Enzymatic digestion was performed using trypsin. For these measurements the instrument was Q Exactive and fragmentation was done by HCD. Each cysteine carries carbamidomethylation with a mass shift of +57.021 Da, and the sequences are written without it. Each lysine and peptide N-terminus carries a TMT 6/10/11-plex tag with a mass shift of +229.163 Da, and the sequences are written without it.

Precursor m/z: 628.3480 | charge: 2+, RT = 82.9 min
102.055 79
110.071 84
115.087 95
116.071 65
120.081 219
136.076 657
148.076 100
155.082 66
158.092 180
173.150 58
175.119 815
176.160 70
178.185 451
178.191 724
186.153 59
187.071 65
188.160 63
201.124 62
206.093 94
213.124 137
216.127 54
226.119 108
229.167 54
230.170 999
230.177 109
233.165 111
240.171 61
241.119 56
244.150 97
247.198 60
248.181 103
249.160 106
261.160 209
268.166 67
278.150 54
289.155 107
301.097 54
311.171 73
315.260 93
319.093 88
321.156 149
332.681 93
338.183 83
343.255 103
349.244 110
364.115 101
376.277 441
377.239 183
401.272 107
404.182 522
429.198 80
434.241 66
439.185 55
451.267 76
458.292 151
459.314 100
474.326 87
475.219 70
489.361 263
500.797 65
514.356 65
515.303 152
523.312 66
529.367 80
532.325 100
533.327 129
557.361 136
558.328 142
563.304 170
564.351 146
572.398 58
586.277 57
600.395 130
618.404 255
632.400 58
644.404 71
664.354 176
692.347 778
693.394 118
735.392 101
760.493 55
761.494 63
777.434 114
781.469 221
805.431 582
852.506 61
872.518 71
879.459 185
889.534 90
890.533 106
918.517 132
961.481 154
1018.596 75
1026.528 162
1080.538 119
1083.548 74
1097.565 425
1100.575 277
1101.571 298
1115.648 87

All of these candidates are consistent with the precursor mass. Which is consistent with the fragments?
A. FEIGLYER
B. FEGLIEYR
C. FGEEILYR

C. Matched ions (b and y): 3 for A, 7 for B and 11 for C.

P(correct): 0.99
Matched peaks: 175.119 y1, 338.183 y2, 451.267 y3, 564.351 y4, 693.394 y5, 879.459 y7, 377.239 b1, 563.304 b3, 692.347 b4, 805.431 b5, 918.517 b6, 158.092 y1-NH3, 321.156 y2-NH3, 434.241 y3-NH3, 349.244 a1, 664.354 a4, 777.434 a5, 429.198 int GEEI, 102.055 immonium E, 120.081 immonium F, 136.076 immonium Y, 230.170 intact tag